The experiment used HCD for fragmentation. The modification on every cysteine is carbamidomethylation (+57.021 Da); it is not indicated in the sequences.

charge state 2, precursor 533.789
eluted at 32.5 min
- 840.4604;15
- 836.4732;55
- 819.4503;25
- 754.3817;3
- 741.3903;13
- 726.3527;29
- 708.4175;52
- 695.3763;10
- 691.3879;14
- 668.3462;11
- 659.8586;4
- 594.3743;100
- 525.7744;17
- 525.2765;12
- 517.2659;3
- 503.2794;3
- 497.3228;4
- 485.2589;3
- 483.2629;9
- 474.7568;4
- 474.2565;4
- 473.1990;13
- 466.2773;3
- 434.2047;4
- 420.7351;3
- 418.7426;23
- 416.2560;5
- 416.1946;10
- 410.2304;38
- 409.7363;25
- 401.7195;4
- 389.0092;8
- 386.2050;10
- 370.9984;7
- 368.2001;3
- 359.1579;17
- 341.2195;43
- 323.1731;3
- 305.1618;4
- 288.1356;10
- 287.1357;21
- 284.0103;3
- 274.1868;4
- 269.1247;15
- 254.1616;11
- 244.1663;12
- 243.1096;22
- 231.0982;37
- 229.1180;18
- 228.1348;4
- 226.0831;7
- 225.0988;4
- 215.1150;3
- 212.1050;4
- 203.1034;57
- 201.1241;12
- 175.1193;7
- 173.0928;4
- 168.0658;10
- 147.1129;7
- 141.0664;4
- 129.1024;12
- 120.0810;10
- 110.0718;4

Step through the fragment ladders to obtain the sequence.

The precursor's neutral mass is 1065.563 Da, given m/z 533.789 and charge 2+.

Start at 19.018 (water plus a proton) and follow the y series from the C-terminus:
y1 147.1129: +128.0951 = K
y2 244.1663: +97.0534 = P
y3 341.2195: +97.0532 = P
y4 497.3228: +156.1033 = R
y5 594.3743: +97.0515 = P
y6 708.4175: +114.0432 = N
y7 836.4732: +128.0557 = Q
Between the last y ion and the whole peptide (MH+): 230.10 = perhaps E + T, or M + V (order unknown)

b series | from N-terminus | start H+ (1.007):
b2 231.0982: +230.0909 = perhaps E + T, or M + V (order unknown)
b3 359.1579: +128.0597 = Q
b4 473.1990: +114.0411 = N
b6 726.3527: +253.1537 = perhaps P + R (order unknown)
Interval from the last b ion to the full peptide (MH+ less H2O): 322.21 = a gap, not read here

So far the sequence reads (230.0909 Da)QNPRPPK, with masses in place of the unread parts.

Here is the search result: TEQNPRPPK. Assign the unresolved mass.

TE weighs 230.090, for the gap of 230.0909.
The whole peptide comes to 1065.557 Da, against 1065.563 measured.

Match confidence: 99%
Annotation: 147.1129 y1; 244.1663 y2; 341.2195 y3; 497.3228 y4; 594.3743 y5; 708.4175 y6; 836.4732 y7; 418.7426 y7²⁺; 483.2629 y8²⁺; 231.0982 b2; 359.1579 b3; 473.1990 b4; 726.3527 b6; 129.1024 y1-H2O; 691.3879 y6-NH3; 819.4503 y7-NH3; 410.2304 y7-NH3²⁺; 474.2565 y8-H2O²⁺; 474.7568 y8-NH3²⁺; 203.1034 a2; 525.2765 prec-NH3²⁺; 212.1050 int NP; 215.1150 int QN-CO; 243.1096 int QN; 254.1616 int PR